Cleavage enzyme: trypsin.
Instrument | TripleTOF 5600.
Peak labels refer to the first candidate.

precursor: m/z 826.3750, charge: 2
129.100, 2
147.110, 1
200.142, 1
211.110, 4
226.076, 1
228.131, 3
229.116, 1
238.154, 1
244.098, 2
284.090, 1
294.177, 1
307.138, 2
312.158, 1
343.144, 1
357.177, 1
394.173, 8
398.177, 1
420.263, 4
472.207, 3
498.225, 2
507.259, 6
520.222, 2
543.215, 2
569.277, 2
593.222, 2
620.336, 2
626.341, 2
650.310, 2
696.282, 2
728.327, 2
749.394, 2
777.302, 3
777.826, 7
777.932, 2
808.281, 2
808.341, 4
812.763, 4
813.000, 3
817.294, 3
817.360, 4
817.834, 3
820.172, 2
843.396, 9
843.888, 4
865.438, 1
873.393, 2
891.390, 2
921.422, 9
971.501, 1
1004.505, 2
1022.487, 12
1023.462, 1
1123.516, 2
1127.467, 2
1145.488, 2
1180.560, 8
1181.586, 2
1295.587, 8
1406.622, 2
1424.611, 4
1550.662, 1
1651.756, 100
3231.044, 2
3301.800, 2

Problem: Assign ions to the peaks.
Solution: 129.100 y1-H2O, 147.110 y1, 200.142 a2, 211.110 b2-NH3, 228.131 b2, 307.138 y2, 357.177 b3, 394.173 y3, 472.207 b4, 507.259 y4, 620.336 y5, 749.394 y6, 817.360 p-H2O++, 921.422 y8, 1022.487 y9, 1123.516 y10, 1127.467 b11-H2O, 1145.488 b11, 1180.560 y11, 1295.587 y12, 1406.622 y13-H2O, 1424.611 y13

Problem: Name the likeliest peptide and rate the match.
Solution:
* LNEDGTTGDEILSC[+57.0215]K	0.99

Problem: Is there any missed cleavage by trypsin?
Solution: There are none.